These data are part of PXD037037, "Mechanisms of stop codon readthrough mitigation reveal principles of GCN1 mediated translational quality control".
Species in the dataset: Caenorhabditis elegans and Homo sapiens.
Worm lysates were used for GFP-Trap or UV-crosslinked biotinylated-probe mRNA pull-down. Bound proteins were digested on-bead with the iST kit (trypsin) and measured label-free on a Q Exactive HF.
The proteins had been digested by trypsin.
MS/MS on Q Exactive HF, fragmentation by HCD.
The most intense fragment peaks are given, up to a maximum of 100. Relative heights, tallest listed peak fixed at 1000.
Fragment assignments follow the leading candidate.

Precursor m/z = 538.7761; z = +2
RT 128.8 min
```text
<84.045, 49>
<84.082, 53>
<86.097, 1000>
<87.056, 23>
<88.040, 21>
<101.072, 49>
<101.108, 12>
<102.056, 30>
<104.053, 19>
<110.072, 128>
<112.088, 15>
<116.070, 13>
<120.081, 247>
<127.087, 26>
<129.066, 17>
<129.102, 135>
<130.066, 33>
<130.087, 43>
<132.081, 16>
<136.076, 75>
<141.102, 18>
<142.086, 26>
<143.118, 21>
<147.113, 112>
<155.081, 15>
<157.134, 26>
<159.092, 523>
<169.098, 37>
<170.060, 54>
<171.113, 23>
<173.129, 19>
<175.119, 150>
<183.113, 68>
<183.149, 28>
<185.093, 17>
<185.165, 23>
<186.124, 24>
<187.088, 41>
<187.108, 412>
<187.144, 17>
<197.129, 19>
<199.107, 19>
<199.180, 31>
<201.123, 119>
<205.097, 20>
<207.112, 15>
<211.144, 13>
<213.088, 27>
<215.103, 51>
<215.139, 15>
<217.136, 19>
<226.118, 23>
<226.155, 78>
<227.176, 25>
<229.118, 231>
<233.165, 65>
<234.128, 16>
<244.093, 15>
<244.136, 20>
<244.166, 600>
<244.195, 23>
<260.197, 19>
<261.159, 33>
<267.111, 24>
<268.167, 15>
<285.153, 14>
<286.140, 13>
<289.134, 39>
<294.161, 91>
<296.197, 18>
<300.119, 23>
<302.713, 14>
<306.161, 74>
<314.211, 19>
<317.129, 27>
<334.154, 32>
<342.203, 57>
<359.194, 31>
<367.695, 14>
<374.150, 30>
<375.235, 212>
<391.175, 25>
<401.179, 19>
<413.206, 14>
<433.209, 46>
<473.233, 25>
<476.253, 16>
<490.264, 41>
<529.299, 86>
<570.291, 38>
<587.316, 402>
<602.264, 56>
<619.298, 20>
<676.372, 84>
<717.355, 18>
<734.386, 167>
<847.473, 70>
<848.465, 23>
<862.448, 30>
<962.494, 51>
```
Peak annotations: 147.113 (y1+ +K), 244.166 (y2+ +P), 359.194 (y3+ +D), 529.299 (y5+ +GI), 676.372 (y6+ +F), 862.448 (y7+ +W), 215.103 (b2+ +DV), 401.179 (b3+ +W), 129.102 (y1-H2O+), 130.087 (y1-NH3+), 226.155 (y2-H2O+), 88.040 (a1+), 187.108 (a2+), 143.118 (internal-GI-CO), 171.113 (internal-GI), 185.093 (internal-DP-CO), 205.097 (internal-FG), 213.088 (internal-DP), 286.140 (internal-GID), 306.161 (internal-WF-CO), 334.154 (internal-WF), 391.175 (internal-WFG), 433.209 (internal-FGID), 84.082 (immonium K-NH3), 86.097 (immonium L/I), 101.108 (immonium K), 120.081 (immonium F), 159.092 (immonium W)
Best hit: DVWFGIDPK
Confidence: very high, 98%
Competing matches: none
Molecular formula: C52H73N11O14
Theoretical neutral mass: 1075.5338 Da
Backbone bonds with an ion: 6 of 8
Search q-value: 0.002
Precursor neutral mass: 1075.538 Da
Order not fixed by the main ion series: D1-V2, G5-I6
Likely also present: LDIFPDSLR (2+), giving 175.119 (y1+), 229.118 (b2+), 342.203 (b3+), 375.235 (y3+), 490.264 (y4+), 587.316 (y5+), 734.386 (y6+), 847.473 (y7+), 962.494 (y8+)